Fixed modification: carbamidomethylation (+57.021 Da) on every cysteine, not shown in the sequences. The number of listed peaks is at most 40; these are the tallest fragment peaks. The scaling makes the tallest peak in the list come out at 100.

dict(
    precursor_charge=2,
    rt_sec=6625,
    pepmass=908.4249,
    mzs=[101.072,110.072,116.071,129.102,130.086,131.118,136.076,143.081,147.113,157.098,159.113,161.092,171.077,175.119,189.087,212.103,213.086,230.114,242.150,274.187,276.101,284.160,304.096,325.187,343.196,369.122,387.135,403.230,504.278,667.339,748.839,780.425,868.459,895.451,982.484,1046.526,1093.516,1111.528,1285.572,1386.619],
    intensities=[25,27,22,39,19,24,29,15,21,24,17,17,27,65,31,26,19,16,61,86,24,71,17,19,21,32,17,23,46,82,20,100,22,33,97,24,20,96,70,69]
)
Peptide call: [Carbamyl]-STLQTMESDIYTEVR
Probability correct: 0.99
Mods: carbamylation on the N-terminus
Molecular formula: C75H122N20O30S
Mass error: -0.2 ppm
Intensity explained: 56%
From protein: Cytoskeleton-associated protein 4 (CKAP4, Q07065)
Species: Homo sapiens
Assignments:
101.07	imm(Q)
136.08	imm(Y)
175.12	y_1
212.10	internal QT-H2O
230.11	internal QT
242.15	internal LQ
274.19	y_2
325.19	internal TLQ-H2O
343.20	internal TLQ
403.23	y_3
504.28	y_4
667.34	y_5
780.43	y_6
895.45	y_7
982.48	y_8
1093.52	y_9-H2O
1111.53	y_9

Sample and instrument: Organism(s): Homo sapiens. Conditions of this sample: material: primary fibroblasts; treatment: untreated control; extract: nuclear protein fraction; method: LC-MS/MS Q Exactive, data-dependent, label-free. The protease used was trypsin. Peptides were fragmented with HCD.